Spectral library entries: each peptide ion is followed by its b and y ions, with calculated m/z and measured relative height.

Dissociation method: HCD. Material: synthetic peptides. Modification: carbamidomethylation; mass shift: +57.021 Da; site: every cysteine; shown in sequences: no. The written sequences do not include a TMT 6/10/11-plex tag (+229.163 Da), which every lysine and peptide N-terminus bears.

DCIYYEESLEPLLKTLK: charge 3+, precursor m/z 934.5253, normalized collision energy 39
505.228/100% b2
781.375/99% b4
618.312/94% b3
635.947/85% y7++
345.197/76% b1
376.276/70% y1
590.407/50% y3
944.439/42% b5
1073.481/36% b6
489.360/34% y2
1270.886/31% y7
1202.524/24% b7
1289.556/23% b8
947.665/22% y4
530.878/19% y5++
474.336/16% y4++
1531.682/14% b10
1060.749/12% y5
700.468/9% y8++
1402.640/6% b9
1173.833/5% y6
1399.929/5% y8
587.420/4% y6++
800.526/4% y10++
1092.632/4% y14++
757.010/3% y9++
865.047/3% y11++
1011.100/3% y13++
1106.584/3% b14++
1600.045/2% y10
929.569/1% y12++
1157.108/1% b15++
1213.650/1% b16++
1513.013/1% y9

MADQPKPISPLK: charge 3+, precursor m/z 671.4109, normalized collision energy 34
547.275/100% b3
586.413/94% y3
565.326/90% b6++
713.910/63% b9++
883.581/53% y6
733.479/52% y9++
669.450/39% y8++
670.394/37% b8++
376.276/34% y1
673.445/29% y4
675.333/26% b4
826.511/16% y11++
361.211/15% b1
818.978/9% b11++
489.360/7% y2
620.923/6% y7++
790.992/6% y10++
432.248/5% b2
613.852/5% b7++

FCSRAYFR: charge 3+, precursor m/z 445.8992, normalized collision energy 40
175.119/100% y1
556.288/50% y4
377.239/34% b1
390.705/34% b4++
322.187/27% y2
485.251/25% y3
537.269/24% b2
426.223/13% b5++
624.301/9% b3
480.229/8% y7++
507.755/8% b6++
400.214/5% y6++
581.289/5% b7++

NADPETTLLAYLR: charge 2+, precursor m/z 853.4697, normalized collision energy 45
530.277/100% b3
175.119/45% y1
344.213/40% b1
1176.662/33% y10
415.250/19% b2
756.373/16% b5
958.468/9% b7
950.567/8% y8
288.203/7% y2
522.303/7% y4
627.330/7% b4
451.266/6% y3
857.420/6% b6
635.388/4% y5
849.519/4% y7
748.472/3% y6
1071.552/3% b8
540.308/2% y9++
1079.609/2% y9

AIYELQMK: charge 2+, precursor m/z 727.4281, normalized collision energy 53
301.207/100% b1
414.291/37% b2
577.355/13% b3
376.276/10% y1
706.397/10% b4
507.316/4% y2
635.375/1% y3

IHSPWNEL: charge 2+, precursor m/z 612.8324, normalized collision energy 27
547.285/100% b7++
482.764/51% b6++
567.345/33% b3
480.313/15% b2
850.477/13% b5
425.742/12% b5++
658.320/12% y5
375.187/6% y3
964.520/5% b6
343.254/4% b1
745.352/3% y6
261.145/2% y2
332.703/2% b4++
561.267/1% y4

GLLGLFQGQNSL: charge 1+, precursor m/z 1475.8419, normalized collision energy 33
683.465/100% b5
570.381/79% b4
830.534/71% b6
958.592/67% b7
513.360/56% b3
400.276/48% b2
1143.672/28% b9
1257.715/26% b10
1015.614/24% b8
287.192/15% b1
1344.747/9% b11
646.315/4% y6
793.384/4% y7
518.257/2% y5
963.489/2% y9
1076.573/2% y10
333.177/1% y3

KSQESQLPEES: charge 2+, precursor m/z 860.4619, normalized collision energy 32
630.372/100% b7++
573.830/95% b6++
461.188/49% y4
1259.736/25% b7
1146.652/22% b6
743.419/21% b9++
807.941/20% b10++
509.800/8% b5++
587.428/5% b1
931.561/5% b4
678.898/4% b8++
1018.593/4% b5
235.092/3% y2
364.135/3% y3
802.519/2% b3
106.050/1% y1
674.460/1% b2

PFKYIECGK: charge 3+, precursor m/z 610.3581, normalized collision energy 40
722.370/100% y4
593.328/83% y3
497.810/75% b4++
416.278/58% b3++
998.518/57% y6
835.455/55% y5
433.297/50% y2
376.276/44% y1
618.873/33% b6++
554.352/31% b5++
474.291/23% b2
678.391/20% y7++
994.613/15% b4
831.549/14% b3
751.926/12% y8++
1107.697/9% b5
1236.739/9% b6
698.889/8% b7++
297.168/3% y3++
327.223/2% b1